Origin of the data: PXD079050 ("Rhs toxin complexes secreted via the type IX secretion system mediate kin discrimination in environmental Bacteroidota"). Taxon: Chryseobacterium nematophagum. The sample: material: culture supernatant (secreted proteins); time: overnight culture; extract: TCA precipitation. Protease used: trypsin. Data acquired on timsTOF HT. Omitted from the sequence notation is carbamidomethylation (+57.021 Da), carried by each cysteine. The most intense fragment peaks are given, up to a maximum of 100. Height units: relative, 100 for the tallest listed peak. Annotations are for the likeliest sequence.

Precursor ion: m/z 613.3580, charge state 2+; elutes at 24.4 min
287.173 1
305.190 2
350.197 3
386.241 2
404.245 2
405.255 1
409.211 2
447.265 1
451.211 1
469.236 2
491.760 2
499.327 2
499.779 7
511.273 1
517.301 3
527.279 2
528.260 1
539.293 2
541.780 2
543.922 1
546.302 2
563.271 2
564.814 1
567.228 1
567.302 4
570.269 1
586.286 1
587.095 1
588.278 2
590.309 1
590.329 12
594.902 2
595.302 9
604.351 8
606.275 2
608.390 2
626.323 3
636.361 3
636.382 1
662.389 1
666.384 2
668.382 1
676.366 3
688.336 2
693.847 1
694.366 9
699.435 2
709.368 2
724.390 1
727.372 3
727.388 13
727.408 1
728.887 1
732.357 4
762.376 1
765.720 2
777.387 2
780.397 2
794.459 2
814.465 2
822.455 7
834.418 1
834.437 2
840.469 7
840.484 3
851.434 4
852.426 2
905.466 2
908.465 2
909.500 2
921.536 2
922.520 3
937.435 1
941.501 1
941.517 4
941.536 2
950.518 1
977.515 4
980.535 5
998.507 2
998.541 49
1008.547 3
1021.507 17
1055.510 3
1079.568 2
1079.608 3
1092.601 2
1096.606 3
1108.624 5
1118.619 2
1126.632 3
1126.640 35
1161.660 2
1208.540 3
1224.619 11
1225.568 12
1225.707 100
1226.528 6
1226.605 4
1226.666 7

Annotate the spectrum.
1225.707 = precursor | 998.541 = y(9) | 1126.640 = y(10) | 727.388 = y(6) | 590.329 = y(5) | 604.351 = precursor-H2O++ | 822.455 = b(7) | 840.469 = y(7) | 499.779 = y(9)++ | 1108.624 = y(10)-H2O | 980.535 = y(9)-H2O | 941.517 = y(8) | 1079.608 = b(10) | 1008.547 = b(9) | 386.241 = b(4) | 404.245 = y(4) | 921.536 = b(8) | 608.390 = a(6) | 499.327 = b(5) | 709.368 = y(6)-H2O | 287.173 = y(3)-H2O | 636.382 = b(6)

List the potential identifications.
VKGTLHWVSAK
ID confidence: 99%
Close rivals: none

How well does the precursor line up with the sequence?
m/z calculated: 613.3562. Resulting error: +2.9 ppm.

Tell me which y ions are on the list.
y4, y5, y6, y7, y8, y9 and y10.